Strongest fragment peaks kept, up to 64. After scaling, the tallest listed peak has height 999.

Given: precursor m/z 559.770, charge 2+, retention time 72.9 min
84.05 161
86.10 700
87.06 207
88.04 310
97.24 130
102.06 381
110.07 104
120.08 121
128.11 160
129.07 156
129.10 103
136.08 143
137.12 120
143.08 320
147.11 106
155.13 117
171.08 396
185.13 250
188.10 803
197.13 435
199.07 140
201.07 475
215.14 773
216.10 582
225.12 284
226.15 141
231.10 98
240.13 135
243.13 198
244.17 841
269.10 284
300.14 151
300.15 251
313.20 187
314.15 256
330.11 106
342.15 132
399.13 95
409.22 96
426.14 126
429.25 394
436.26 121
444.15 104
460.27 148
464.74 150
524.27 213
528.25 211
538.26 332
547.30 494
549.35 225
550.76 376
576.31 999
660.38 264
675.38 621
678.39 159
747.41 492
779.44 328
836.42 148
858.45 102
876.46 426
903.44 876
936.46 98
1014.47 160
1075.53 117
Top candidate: NTC(nem)VFGGAPK
Chance of being right: 99%
Modifications: N-ethylmaleimide on C3
Molecular formula: C49H75N13O15S
Monoisotopic mass: 1117.5226 Da
Share of listed intensity explained: 36%
Neutral mass: 1117.525 Da
Assigned peaks:
84.05 161 none
86.10 700 none
87.06 207 a1
88.04 310 none
97.24 130 none
102.06 381 none
110.07 104 none
120.08 121 imm. F
128.11 160 none
129.07 156 none
129.10 103 y1-H2O
136.08 143 none
137.12 120 none
143.08 320 none
147.11 106 y1
155.13 117 none
171.08 396 none
185.13 250 none
188.10 803 a2
197.13 435 none
199.07 140 b2-NH3
201.07 475 none
215.14 773 none
216.10 582 b2
225.12 284 none
226.15 141 y2-H2O
231.10 98 none
240.13 135 none
243.13 198 none
244.17 841 y2
269.10 284 none
300.14 151 none
300.15 251 none
313.20 187 none
314.15 256 none
330.11 106 none
342.15 132 none
399.13 95 none
409.22 96 none
426.14 126 b3-H2O
429.25 394 y5
436.26 121 none
444.15 104 b3
460.27 148 none
464.74 150 none
524.27 213 none
528.25 211 none
538.26 332 none
547.30 494 none
549.35 225 none
550.76 376 parent-H2O++
576.31 999 y6
660.38 264 none
675.38 621 y7
678.39 159 none
747.41 492 none
779.44 328 none
836.42 148 none
858.45 102 none
876.46 426 none
903.44 876 y8
936.46 98 none
1014.47 160 none
1075.53 117 none

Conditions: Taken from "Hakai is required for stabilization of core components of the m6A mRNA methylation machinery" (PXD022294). Source organism: Drosophila melanogaster. Proteolytic enzyme: trypsin. How were the spectra acquired? On Q Exactive Plus, using HCD.